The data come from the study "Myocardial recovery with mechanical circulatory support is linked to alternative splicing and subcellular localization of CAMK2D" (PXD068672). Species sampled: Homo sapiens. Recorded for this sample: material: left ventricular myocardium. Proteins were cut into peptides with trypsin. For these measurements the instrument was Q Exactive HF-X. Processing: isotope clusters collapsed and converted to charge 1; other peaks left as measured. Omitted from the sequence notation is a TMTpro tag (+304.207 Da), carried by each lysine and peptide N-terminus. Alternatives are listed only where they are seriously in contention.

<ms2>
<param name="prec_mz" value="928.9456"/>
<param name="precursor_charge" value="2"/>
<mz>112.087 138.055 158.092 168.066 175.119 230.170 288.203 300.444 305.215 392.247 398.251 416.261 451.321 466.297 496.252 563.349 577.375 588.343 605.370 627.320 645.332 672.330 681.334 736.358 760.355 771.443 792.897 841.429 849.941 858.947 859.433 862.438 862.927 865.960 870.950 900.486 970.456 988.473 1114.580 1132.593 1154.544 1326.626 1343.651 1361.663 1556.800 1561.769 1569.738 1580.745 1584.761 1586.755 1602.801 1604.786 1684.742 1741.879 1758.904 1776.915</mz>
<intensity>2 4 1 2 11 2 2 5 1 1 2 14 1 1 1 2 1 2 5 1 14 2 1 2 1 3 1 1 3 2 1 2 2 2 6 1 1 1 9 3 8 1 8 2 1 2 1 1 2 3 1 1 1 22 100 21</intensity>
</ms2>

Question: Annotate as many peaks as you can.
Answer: y1 at 175.12 | y2 at 288.20 | y3 at 416.26 | y5 at 645.33 | y6 at 760.36 | y7 at 859.43 | y8 at 988.47 | b1 at 392.25 | b3 at 605.37 | y1-NH3 at 158.09 | y3-H2O at 398.25 | y5-H2O at 627.32 | y8-H2O at 970.46 | y10-H3PO4 at 1154.54 | b3-NH3 at 588.34 | b5-H3PO4 at 771.44 | b6-H3PO4 at 900.49 | b8-H3PO4 at 1114.58 | b10-H3PO4 at 1343.65 | b10-H3PO4²⁺ at 672.33 | b11-H3PO4²⁺ at 736.36 | b12-H3PO4²⁺ at 792.90 | a3 at 577.38 | imm(R-NH3) at 112.09 | cleaved tag at 305.22

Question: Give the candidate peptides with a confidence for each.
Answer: {"SGRPS[+79.9663]EVDNDQLR": "99%"}

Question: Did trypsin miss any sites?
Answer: Zero.

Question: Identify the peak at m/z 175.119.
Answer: The peak at m/z 175.119 is y1: the last residue (R), charge 1+.

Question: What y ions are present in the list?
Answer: y1, y2, y3, y5, y6, y7 and y8.